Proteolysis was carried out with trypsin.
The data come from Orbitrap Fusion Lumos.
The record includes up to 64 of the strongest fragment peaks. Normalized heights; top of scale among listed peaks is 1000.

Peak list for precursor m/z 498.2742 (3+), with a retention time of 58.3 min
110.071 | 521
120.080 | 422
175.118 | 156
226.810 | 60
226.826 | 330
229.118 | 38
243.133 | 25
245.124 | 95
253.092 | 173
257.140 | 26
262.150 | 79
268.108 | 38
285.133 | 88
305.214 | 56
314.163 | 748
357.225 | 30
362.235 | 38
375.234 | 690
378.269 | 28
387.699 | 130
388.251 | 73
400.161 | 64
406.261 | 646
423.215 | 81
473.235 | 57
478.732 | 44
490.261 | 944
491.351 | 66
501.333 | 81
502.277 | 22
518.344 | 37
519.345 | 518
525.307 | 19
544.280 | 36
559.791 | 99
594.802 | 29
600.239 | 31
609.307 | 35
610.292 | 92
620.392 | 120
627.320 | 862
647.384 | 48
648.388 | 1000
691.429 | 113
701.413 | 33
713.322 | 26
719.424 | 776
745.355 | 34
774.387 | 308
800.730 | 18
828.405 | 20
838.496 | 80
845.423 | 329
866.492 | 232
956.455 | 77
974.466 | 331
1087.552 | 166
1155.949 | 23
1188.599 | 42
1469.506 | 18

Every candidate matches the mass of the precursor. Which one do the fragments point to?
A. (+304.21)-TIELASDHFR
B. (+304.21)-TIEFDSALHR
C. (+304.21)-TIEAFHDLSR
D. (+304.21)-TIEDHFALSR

Selected: C, (+304.21)-TIEAFHDLSR. Matches (b and y ions) = 9 for A, 9 for B, 20 for C and 12 for D.

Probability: 0.99
Peak annotations: 175.118 = y1, 262.150 = y2, 375.234 = y3, 490.261 = y4, 627.320 = y5, 314.163 = y5++, 774.387 = y6, 387.699 = y6++, 845.423 = y7, 423.215 = y7++, 974.466 = y8, 1087.552 = y9, 544.280 = y9++, 406.261 = b1, 519.345 = b2, 648.388 = b3, 719.424 = b4, 866.492 = b5, 502.277 = b6++, 559.791 = b7++, 245.124 = y2-NH3, 357.225 = y3-H2O, 473.235 = y4-NH3, 609.307 = y5-H2O, 610.292 = y5-NH3, 828.405 = y7-NH3, 956.455 = y8-H2O, 478.732 = y8-H2O++, 501.333 = b2-H2O, 701.413 = b4-H2O, 378.269 = a1, 491.351 = a2, 620.392 = a3, 691.429 = a4, 838.496 = a5, 229.118 = internal-DL, 243.133 = internal-IE, 253.092 = internal-HD, 257.140 = internal-FH-CO, 285.133 = internal-FH, 400.161 = internal-FHD, 110.071 = Imm-H, 120.080 = Imm-F, 305.214 = tag ion